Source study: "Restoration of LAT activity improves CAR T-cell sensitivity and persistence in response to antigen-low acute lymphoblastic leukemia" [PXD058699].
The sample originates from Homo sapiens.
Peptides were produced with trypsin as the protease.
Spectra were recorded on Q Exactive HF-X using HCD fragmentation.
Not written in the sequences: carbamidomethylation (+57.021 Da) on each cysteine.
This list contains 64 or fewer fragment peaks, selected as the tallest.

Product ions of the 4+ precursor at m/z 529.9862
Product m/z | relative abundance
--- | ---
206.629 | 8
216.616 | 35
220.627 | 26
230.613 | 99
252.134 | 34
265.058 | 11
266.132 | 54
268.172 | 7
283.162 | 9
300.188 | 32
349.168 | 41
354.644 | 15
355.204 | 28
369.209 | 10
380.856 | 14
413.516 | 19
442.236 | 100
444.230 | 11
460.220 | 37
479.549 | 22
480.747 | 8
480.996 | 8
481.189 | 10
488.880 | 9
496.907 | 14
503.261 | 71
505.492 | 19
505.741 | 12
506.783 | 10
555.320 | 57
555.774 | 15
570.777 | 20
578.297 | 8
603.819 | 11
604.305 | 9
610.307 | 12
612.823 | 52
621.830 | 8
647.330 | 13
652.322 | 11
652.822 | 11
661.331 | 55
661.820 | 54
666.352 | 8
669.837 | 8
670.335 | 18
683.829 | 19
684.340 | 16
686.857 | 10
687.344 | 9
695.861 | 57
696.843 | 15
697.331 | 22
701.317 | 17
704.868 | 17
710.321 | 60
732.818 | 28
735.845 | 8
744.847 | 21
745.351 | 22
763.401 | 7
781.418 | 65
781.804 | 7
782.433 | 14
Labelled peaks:
268.172 y2
355.204 y3
442.236 y4
555.320 y5
781.418 y7
555.774 y9++
300.188 b2
460.220 b3
230.613 b3++
266.132 b4++
781.804 b12++
666.352 y6-H2O
763.401 y7-H2O
506.783 y9-H3PO4++
612.823 y11-H3PO4++
744.847 y13-H3PO4++
283.162 b2-NH3
697.331 b6-H3PO4
349.168 b6-H3PO4++
732.818 b12-H3PO4++
505.492 precursor-H3PO4++++
265.058 internal PS(ph)
505.741 precursor-H3PO4++++ iso1
745.351 y13-H3PO4++ iso1
Leading candidate: R(+6)HCAPS(ph)PDR(+6)S(ph)PELSSSR(+6) (secure)
Monoisotopic mass: 2115.9057 Da
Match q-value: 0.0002
Source protein: RNA-binding protein 15 (RBM15, Q96T37)
Residues the ladder does not order: R1-H2, P5-D8, R9-S10, P11-E12, S16-R17